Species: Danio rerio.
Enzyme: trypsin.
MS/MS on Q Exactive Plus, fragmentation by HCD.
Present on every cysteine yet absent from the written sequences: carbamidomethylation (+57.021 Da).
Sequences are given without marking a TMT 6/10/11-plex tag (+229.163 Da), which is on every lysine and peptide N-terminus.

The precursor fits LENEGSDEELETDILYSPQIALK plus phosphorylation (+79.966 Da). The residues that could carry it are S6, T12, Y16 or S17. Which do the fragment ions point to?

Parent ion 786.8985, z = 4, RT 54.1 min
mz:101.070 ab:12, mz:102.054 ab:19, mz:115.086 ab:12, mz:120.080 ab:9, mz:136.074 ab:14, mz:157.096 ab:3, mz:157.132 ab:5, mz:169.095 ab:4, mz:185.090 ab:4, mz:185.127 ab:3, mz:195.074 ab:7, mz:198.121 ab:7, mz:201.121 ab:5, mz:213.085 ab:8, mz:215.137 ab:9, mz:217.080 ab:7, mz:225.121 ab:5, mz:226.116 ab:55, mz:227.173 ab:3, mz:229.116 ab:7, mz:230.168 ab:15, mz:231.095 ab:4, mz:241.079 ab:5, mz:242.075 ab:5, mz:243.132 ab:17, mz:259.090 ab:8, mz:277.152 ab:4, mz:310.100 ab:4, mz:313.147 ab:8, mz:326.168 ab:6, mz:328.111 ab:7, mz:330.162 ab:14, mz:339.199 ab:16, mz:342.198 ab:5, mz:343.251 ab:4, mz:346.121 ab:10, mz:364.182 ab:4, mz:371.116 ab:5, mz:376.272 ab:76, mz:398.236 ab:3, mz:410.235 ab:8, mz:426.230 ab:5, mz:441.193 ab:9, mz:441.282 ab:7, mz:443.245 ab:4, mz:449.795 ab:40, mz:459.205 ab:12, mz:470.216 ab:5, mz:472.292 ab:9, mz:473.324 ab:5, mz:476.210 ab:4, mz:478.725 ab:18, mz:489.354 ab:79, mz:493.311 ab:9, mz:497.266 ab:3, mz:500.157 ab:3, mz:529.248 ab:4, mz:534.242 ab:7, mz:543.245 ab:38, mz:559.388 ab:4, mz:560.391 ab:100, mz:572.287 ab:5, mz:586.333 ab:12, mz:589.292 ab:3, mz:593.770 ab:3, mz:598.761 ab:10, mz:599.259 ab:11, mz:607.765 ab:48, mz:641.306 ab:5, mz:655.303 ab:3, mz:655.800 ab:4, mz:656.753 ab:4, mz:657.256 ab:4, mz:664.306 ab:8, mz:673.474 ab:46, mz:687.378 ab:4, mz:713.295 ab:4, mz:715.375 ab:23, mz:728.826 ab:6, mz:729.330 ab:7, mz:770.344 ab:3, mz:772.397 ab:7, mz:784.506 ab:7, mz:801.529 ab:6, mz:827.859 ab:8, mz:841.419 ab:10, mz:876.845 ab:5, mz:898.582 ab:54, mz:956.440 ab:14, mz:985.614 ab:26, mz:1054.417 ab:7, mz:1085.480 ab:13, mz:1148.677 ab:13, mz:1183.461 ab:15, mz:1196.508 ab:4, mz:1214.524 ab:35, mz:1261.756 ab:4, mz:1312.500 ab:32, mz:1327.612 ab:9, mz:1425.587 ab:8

The modified residue is S6: LENEGS(+79.97)DEELETDILYSPQIALK. Evidence: b8+ at 1183.461, b9+ at 1312.500 and b10+ at 1425.587. Fits S6. Does not fit T12. It is S6, and not Y16, that fits y8+ at 1148.677, b8+ at 1183.461 and b9+ at 1312.500. Compatible with y7+ at 985.614, b8+ at 1183.461 and b9+ at 1312.500: S6. Not compatible: S17.

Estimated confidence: very strong
Annotation: Q immonium 101.070, E immonium 102.054, Y immonium 136.074, int(SP-CO) 157.096, int(IA-CO) 157.132, int(SP) 185.090, int(IA) 185.127, int(PQ-CO) 198.121, int(DI-CO) 201.121, int(ET-H2O) 213.085, int(EL-CO) 215.137, int(TD) 217.080, int(EL-H2O) 225.121, int(PQ) 226.116, int(IL) 227.173, int(DI) 229.116, cleaved tag 230.168, int(ET) 231.095, int(EE-H2O) 241.079, int(EL) 243.132, int(EE) 259.090, int(LY) 277.152, int(SPQ) 313.147, int(ETD-H2O) 328.111, int(TDI) 330.162, int(PQI) 339.199, int(DIL) 342.198, b1+ 343.251, int(ETD) 346.121, int(LYS) 364.182, y1+ 376.272, int(PQIA) 410.235, int(SPQI) 426.230, y6-NH3++ 441.282, int(TDIL) 443.245, y6++ 449.795, int(LETD) 459.205, b2+ 472.292, int(YSPQ) 476.210, y2+ 489.354, y7++ 493.311, y3+ 560.391, b3+ 586.333, y4+ 673.474, a4+ 687.378, b4+ 715.375, b5+ 772.397, y5-NH3+ 784.506, y5+ 801.529, b6-H3PO4+ 841.419, y6+ 898.582, b7-H3PO4+ 956.440, y7+ 985.614, b7+ 1054.417, b8-H3PO4+ 1085.480, y8+ 1148.677, b8+ 1183.461, b9-H3PO4+ 1214.524, y9+ 1261.756, b9+ 1312.500, b10-H3PO4+ 1327.612, b10+ 1425.587